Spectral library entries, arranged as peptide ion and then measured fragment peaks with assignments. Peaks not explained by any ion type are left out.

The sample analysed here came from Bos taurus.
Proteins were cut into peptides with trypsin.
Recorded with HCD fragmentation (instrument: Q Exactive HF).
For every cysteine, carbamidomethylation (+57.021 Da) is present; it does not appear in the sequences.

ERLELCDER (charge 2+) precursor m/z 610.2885
158.091(65) (y1-NH3)
175.119(379) (y1)
269.125(133) (b2-NH3)
286.151(87) (b2)
287.134(46) (y2-NH3)
304.162(1000) (y2)
528.281(100) (b4)
545.770(203) (y8++)
579.212(69) (y4)
601.279(206) (precursor-H2O++)
692.300(136) (y5)
801.377(73) (b6)
898.397(74) (b7-H2O)
916.417(825) (b7)
934.423(169) (y7)
1045.468(76) (b8)
P(correct): 0.99

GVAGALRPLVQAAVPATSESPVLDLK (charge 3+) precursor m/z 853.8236
129.102(145) (a2)
147.113(111) (y1)
157.097(262) (b2)
169.097(160) (PA internal)
200.103(170) (QA internal)
228.134(107) (b3)
260.197(88) (y2)
270.145(73) (PAT internal)
531.824(314) (b11++)
567.342(449) (b12++)
602.862(142) (b13++)
619.833(92) (y12-H2O++)
625.377(137) (b7)
628.838(196) (y12++)
684.429(171) (y6)
771.461(155) (y7)
900.498(73) (y8)
934.584(207) (b10)
987.540(130) (y9)
1062.635(73) (b11)
1088.581(231) (y10)
1159.617(115) (y11)
1204.723(301) (b13)
1238.661(86) (y12-H2O)
1256.671(1000) (y12)
1275.787(335) (a14)
1303.783(464) (b14)
P(correct): 0.99